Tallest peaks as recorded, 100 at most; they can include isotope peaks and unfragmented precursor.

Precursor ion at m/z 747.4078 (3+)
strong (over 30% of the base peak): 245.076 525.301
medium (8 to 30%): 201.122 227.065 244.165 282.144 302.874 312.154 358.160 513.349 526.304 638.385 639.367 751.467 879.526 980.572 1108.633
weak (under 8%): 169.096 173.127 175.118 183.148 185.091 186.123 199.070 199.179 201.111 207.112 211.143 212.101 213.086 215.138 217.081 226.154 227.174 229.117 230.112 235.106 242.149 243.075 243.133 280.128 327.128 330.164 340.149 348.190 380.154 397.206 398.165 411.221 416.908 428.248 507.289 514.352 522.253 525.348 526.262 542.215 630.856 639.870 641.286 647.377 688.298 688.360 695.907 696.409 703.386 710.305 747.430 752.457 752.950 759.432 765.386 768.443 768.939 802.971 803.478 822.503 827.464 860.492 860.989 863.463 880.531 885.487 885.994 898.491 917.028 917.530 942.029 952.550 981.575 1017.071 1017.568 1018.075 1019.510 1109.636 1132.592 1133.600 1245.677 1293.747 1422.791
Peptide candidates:
* EDILSFLEK(cam)QTGAILPPSPK, probable, 90%
Mods: carbamidomethylation on K9
Chemical formula: C102H166N24O32
Precursor mass error: -3.8 ppm
Share of listed intensity explained: 63%
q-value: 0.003
Organism: Mus musculus
Residues whose order the peaks leave open: E1-D2, S5-F6, P17-S18, P19-K20
Fragment annotation: 173.127 [int(LS-CO)], 183.148 [int(LP-CO)], 185.091 [int(PS)], 199.179 [int(IL-CO)], 201.122 [int(LS)], 207.112 [int(SF-CO)], 211.143 [int(LP)], 212.101 [int(QT-H2O)], 215.138 [int(LE-CO)], 217.081 [a2], 226.154 [y2-H2O], 227.065 [b2-H2O], 227.174 [int(IL)], 229.117 [int(DI)], 230.112 [int(QT)], 235.106 [int(SF)], 242.149 [int(GAI)], 243.133 [int(LE)], 244.165 [y2], 245.076 [b2], 282.144 [int(PPS)], 330.164 [a3], 340.149 [b3-H2O], 348.190 [int(LSF)], 358.160 [b3], 411.221 [y4-NH3], 428.248 [y4], 507.289 [y5-H2O], 525.301 [y5], 526.304 [y5 iso1], 638.385 [y6], 647.377 [y12++], 703.386 [y13-NH3++], 751.467 [y7], 759.432 [y14-H2O++], 768.443 [y14++], 768.939 [y14++ iso1], 822.503 [y8], 879.526 [y9], 880.531 [y9 iso1], 885.487 [y16++], 885.994 [y16++ iso1], 942.029 [y17++], 980.572 [y10], 981.575 [y10 iso1], 1108.633 [y11], 1109.636 [y11 iso1], 1132.592 [b9], 1133.600 [b9 iso1], 1293.747 [y12], 1422.791 [y13]

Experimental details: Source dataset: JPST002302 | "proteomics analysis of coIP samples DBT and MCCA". Sample species: Mus musculus. The sample: genotype: wild type; treatment: anti-DBT antibody pull-down. Enzymatic digestion was performed using trypsin. Which instrument and fragmentation? Q Exactive and HCD.